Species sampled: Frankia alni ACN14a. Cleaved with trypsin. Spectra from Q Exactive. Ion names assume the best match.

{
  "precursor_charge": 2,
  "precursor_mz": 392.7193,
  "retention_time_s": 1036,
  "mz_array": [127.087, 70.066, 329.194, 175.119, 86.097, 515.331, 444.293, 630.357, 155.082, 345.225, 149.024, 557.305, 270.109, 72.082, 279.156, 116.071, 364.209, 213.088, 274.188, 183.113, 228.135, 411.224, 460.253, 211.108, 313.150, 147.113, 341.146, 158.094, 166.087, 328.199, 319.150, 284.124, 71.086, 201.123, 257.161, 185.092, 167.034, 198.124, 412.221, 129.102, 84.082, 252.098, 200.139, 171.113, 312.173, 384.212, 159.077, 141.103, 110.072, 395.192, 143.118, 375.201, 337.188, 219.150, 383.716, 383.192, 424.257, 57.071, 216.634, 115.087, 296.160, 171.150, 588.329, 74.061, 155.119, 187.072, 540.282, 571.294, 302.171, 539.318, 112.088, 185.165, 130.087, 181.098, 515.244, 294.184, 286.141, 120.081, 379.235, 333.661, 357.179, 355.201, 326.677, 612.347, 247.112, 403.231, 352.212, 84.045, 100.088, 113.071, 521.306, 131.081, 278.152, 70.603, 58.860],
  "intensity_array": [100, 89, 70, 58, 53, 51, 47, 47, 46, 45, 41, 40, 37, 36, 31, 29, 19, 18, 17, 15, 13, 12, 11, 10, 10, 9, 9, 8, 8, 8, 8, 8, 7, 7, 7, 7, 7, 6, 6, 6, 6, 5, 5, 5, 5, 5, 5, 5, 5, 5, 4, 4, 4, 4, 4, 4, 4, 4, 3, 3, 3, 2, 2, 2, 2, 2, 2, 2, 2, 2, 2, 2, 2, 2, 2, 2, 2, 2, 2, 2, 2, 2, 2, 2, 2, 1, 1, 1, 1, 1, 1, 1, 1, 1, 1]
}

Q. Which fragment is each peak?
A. {"a2": 127.087, "P immonium": 70.066, "y1": 175.119, "y5": 515.331, "y4": 444.293, "y6": 630.357, "b2": 155.082, "y3": 345.225, "b3": 270.109, "V immonium": 72.082, "y7++": 364.209, "internal PD": 213.088, "y2": 274.188, "a4": 313.150, "b4": 341.146, "y1-NH3": 158.094, "y3-NH3": 328.199, "internal PDA": 284.124, "y2-NH3": 257.161, "internal PD-CO": 185.092, "b3-H2O": 252.098, "internal AV": 171.113, "internal DA-CO": 159.077, "internal AV-CO": 143.118, "precursor-H2O++": 383.716, "internal PDAV": 383.192, "internal DA": 187.072, "R-NH3 immonium": 112.088, "internal DAV": 286.141, "internal DAVA": 357.179, "y7-H2O++": 355.201, "y6-H2O": 612.347}

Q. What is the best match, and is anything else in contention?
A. GPDAVAVR
Est. probability: 99%

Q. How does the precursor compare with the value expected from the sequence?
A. Error +0.2 ppm vs. calculated m/z 392.7192.